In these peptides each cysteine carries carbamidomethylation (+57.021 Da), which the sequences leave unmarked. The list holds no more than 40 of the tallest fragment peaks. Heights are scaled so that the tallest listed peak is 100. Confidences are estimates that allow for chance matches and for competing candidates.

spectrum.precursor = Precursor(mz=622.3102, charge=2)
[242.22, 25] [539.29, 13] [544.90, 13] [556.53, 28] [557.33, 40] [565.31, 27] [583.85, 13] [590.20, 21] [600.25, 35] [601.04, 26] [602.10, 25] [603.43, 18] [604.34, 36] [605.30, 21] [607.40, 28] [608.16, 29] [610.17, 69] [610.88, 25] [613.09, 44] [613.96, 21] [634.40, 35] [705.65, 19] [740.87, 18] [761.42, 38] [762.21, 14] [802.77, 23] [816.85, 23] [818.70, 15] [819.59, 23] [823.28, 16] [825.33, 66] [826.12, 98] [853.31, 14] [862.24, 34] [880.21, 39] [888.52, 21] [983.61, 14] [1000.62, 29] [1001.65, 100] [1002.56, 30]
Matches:
- [Carbamyl]-AYFNAPYIGGK (prob. 90%)
Calculated monoisotopic mass: 1242.6033 Da; Backbone bonds with an ion: 5 of 10; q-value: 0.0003; Neutral mass: 1242.606 Da; Order taken from the database: Y2-F3, P6-I8, G9-K11
Peak labels: b4 (539.29) | y10++ (565.31) | b5 (610.17) | precursor-H2O++ (613.09) | y6 (634.40) | y7 (705.65) | y8 (819.59) | b7-NH3 (853.31) | b8 (983.61)

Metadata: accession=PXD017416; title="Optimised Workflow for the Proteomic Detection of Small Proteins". Sample species: Bacillus subtilis subsp. subtilis str. 168. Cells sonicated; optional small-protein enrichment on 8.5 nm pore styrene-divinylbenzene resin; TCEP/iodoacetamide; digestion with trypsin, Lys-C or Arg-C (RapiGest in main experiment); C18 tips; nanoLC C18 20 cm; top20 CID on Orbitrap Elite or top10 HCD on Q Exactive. Recorded for this sample: strain: 168 trp+; material: cells; extract: Lys-C digest; method: LTQ Orbitrap Elite, CID. The digesting enzyme was trypsin. Tandem mass spectra were obtained by CID. MS2 resolution: low (0.5 m/z tolerance).